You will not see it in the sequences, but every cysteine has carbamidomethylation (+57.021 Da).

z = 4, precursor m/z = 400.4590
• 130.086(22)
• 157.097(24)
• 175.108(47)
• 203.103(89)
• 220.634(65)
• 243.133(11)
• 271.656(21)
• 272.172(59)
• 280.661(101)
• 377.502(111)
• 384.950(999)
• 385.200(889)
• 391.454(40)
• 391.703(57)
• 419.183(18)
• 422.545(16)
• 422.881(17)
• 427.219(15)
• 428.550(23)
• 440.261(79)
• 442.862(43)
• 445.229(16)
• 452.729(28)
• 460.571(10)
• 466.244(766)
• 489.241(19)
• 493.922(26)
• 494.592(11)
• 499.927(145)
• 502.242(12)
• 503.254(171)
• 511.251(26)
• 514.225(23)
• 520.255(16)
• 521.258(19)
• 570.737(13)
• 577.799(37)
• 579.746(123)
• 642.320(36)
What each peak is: 280.661 -> y4^2+ | 452.729 -> y7^2+ +NTE | 521.258 -> y8^2+ +H | 577.799 -> y9^2+ +I | 642.320 -> y10^2+ +E | 428.550 -> y10^3+ | 466.244 -> y11^3+ +L | 499.927 -> y12^3+ +T | 203.103 -> b2 +TT | 445.229 -> b4 +LE | 520.255 -> b9^2+ | 130.086 -> y1-NH3 | 271.656 -> y4-H2O^2+ | 427.219 -> b4-H2O | 511.251 -> b9-H2O^2+ | 175.108 -> a2
Hits:
1. TTLEIHNTEERQK, very strong, 99%
Chemical formula: C66H111N21O25
Intensity explained: 33%
Bonds covered: 7 of 12
Source protein: Tyrosine-protein phosphatase non-receptor type 9 (Ptpn9, O35239)
Location: 445-457
Precursor neutral mass: 1597.807 Da

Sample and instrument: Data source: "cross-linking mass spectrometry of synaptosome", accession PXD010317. This one is from Mus musculus. Protease for the digest: trypsin. Spectra from LTQ Orbitrap Elite, fragmentation method CID.